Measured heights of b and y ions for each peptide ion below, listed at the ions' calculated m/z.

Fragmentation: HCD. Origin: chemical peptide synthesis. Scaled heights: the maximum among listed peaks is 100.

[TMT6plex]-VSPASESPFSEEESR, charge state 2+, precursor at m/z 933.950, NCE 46
    175.119|61 = y1
    262.151|84 = y2
    329.239|100 = b1
    391.194|24 = y3
    416.271|60 = b2
    442.193|3 = y7^2+
    513.323|3 = b3
    520.236|23 = y4
    584.361|26 = b4
    649.279|7 = y5
    671.393|17 = b5
    736.311|8 = y6
    800.435|18 = b6
    883.379|3 = y7
    887.467|13 = b7
    980.432|11 = y8
    1067.464|7 = y9
    1196.507|1 = y10
    1283.539|2 = y11
    1354.576|2 = y12
    1451.629|2 = y13

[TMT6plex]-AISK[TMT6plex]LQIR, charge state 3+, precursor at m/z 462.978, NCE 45
    175.119|98 = y1
    288.203|13 = y2
    301.207|53 = b1
    414.291|30 = b2
    429.794|100 = b4^2+
    443.805|2 = y5^2+
    486.336|23 = b5^2+
    487.321|9 = y6^2+
    501.323|22 = b3
    529.346|13 = y4
    543.863|6 = y7^2+
    550.366|10 = b6^2+
    858.581|2 = b4
    886.604|1 = y5
    973.636|5 = y6
    1086.720|1 = y7

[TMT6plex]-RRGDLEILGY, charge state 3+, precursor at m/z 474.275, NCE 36
    182.081|27 = y1
    239.103|14 = y2
    271.690|5 = b2^2+
    357.714|19 = b4^2+
    414.256|6 = b5^2+
    478.777|100 = b6^2+
    535.319|19 = b7^2+
    591.861|6 = b8^2+
    620.372|6 = b9^2+
    956.547|3 = b6

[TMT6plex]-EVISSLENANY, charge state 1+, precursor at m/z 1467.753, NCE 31
    296.124|2 = y2
    359.213|49 = b1
    458.281|90 = b2
    571.365|96 = b3
    658.397|67 = b4
    745.429|89 = b5
    858.513|59 = b6
    987.556|100 = b7
    1101.599|80 = b8
    1172.636|52 = b9
    1286.679|28 = b10

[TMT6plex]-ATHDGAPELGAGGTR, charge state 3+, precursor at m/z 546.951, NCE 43
    175.119|12 = y1
    270.161|34 = b3^2+
    276.167|2 = y2
    301.207|15 = b1
    327.674|87 = b4^2+
    333.188|4 = y3
    356.185|100 = b5^2+
    390.210|9 = y4
    391.703|21 = b6^2+
    402.255|37 = b2
    429.227|2 = y9^2+
    461.247|9 = y5
    504.751|2 = b8^2+
    518.268|45 = y6
    539.314|8 = b3
    631.352|43 = y7
    654.341|19 = b4
    711.362|18 = b5
    760.395|23 = y8
    782.399|12 = b6
    857.448|29 = y9
    928.485|2 = y10
    985.506|4 = y11

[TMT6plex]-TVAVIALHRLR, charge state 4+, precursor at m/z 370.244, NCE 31
    175.119|19 = y1
    288.203|5 = y2
    291.185|8 = y4^2+
    293.528|1 = y7^3+
    331.218|30 = b1
    347.727|16 = y5^2+
    383.246|77 = y6^2+
    430.286|62 = b2
    439.788|100 = y7^2+
    444.304|2 = y3
    489.322|37 = y8^2+
    501.323|84 = b3
    524.841|11 = y9^2+
    581.363|4 = y4
    600.392|22 = b4
    652.424|1 = b10^2+
    694.447|2 = y5
    713.476|1 = b5
    765.484|4 = y6

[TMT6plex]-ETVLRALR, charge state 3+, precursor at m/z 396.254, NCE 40
    175.119|85 = y1
    258.174|3 = y4^2+
    288.203|14 = y2
    314.716|5 = y5^2+
    359.213|43 = b1
    359.240|18 = y3
    364.250|6 = y6^2+
    414.774|40 = y7^2+
    450.279|3 = b6^2+
    460.260|100 = b2
    559.329|36 = b3
    628.425|3 = y5
    672.413|12 = b4
    828.514|4 = b5

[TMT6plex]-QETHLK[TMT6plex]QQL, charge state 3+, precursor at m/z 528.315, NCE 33
    260.160|6 = y2
    358.229|6 = b1
    363.193|100 = b4^2+
    388.219|6 = y3
    419.735|27 = b5^2+
    487.271|44 = b2
    498.314|16 = y6^2+
    548.837|32 = y7^2+
    588.319|57 = b3
    598.364|79 = b6^2+
    662.393|27 = b7^2+
    725.378|32 = b4
    745.477|60 = y4
    858.561|35 = y5
    995.620|5 = y6

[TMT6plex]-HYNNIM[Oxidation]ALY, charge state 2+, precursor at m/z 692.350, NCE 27
    182.081|2 = y1
    295.165|4 = y2
    366.202|1 = y3
    367.229|2 = b1
    379.693|18 = b4^2+
    436.235|26 = b5^2+
    509.753|100 = b6^2+
    530.292|2 = b2
    545.271|76 = b7^2+
    601.813|3 = b8^2+
    644.335|4 = b3
    758.378|13 = b4
    871.462|22 = b5
    1018.498|10 = b6
    1089.535|12 = b7
    1202.619|1 = b8

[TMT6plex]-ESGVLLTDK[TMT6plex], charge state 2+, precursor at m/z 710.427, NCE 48
    359.213|55 = b1
    376.276|66 = y1
    446.245|34 = b2
    491.303|10 = y2
    503.266|100 = b3
    592.350|15 = y3
    602.335|70 = b4
    705.434|7 = y4
    715.419|26 = b5
    818.518|3 = y5
    828.503|4 = b6
    1044.578|2 = b8

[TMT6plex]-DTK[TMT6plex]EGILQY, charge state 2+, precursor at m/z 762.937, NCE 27
    310.140|5 = y2
    345.197|9 = b1
    423.224|3 = y3
    446.245|1 = b2
    466.776|12 = b4^2+
    495.287|5 = b5^2+
    551.829|31 = b6^2+
    608.371|53 = b7^2+
    672.400|100 = b8^2+
    803.503|1 = b3
    932.545|2 = b4
    989.567|1 = b5
    1102.651|6 = b6
    1180.677|5 = y8
    1215.735|6 = b7

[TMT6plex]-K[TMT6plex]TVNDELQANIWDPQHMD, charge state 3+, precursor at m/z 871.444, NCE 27
    394.276|2 = b3^2+
    402.144|39 = y3
    451.297|2 = b4^2+
    508.811|32 = b5^2+
    530.203|2 = y4
    573.332|25 = b6^2+
    587.428|3 = b1
    627.255|76 = y5
    629.874|26 = b7^2+
    693.903|44 = b8^2+
    729.422|40 = b9^2+
    742.282|12 = y6
    786.443|66 = b10^2+
    842.985|69 = b11^2+
    928.362|13 = y7
    936.025|11 = b12^2+
    993.538|100 = b13^2+
    1016.614|3 = b5
    1041.446|2 = y8
    1042.065|4 = b14^2+
    1106.094|10 = b15^2+
    1145.657|3 = b6
    1155.489|6 = y9
    1174.624|3 = b16^2+
    1226.526|7 = y10
    1258.741|4 = b7